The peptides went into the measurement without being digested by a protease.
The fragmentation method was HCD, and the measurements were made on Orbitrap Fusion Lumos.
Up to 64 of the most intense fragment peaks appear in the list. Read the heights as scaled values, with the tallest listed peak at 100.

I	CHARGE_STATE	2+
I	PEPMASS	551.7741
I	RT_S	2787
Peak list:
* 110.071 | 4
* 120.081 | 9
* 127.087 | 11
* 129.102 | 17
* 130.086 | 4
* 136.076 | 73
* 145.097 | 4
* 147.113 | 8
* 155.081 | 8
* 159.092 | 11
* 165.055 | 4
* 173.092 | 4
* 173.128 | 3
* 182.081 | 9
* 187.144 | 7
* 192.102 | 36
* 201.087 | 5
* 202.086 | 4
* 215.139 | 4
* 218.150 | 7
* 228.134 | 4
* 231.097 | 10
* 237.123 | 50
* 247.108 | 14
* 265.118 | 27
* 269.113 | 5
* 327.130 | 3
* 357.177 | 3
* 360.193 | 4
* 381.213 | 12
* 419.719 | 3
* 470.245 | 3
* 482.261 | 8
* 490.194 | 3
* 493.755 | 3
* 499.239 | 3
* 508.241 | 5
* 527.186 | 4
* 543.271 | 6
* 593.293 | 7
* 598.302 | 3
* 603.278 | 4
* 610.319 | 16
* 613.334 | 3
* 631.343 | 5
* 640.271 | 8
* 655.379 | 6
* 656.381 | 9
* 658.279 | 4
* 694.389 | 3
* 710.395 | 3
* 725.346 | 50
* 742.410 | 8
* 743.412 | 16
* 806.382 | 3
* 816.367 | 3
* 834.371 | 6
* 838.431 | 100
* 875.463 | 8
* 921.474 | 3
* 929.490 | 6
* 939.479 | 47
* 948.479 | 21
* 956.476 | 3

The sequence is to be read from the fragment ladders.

Precursor m/z 551.7741 at 2+ works out to 1101.534 Da neutral mass.

y ions: C-terminus first, starting mass water plus a proton (19.018):
y1 147.113: +128.095 = K
y2 218.150: +71.037 = A
y3 381.213: +163.063 = Y
y4 482.261: +101.048 = T
y5 610.319: +128.058 = Q
y6 725.346: +115.027 = D
y7 838.431: +113.085 = L/I
y8 939.479: +101.048 = T
End of the y ladder to MH+: 163.06 = Y

The spectrum matches YTLDQTYAK, whose calculated mass is 1101.534 Da. The ladders do not distinguish L from I.

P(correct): 99%
Peak labels: 147.113 is y1+ +K | 218.150 is y2+ +A | 381.213 is y3+ +Y | 482.261 is y4+ +T | 610.319 is y5+ +Q | 725.346 is y6+ +D | 838.431 is y7+ +L | 419.719 is y7++ | 939.479 is y8+ +T | 470.245 is y8++ | 265.118 is b2+ +YT | 129.102 is y1-H2O+ | 130.086 is y1-NH3+ | 593.293 is y5-NH3+ | 921.474 is y8-H2O+ | 247.108 is b2-H2O+ | 360.193 is b3-H2O+ | 603.278 is b5-H2O+ | 237.123 is a2+ | 187.144 is int. TL-CO | 215.139 is int. TL | 357.177 is int. LDQ | 136.076 is imm Y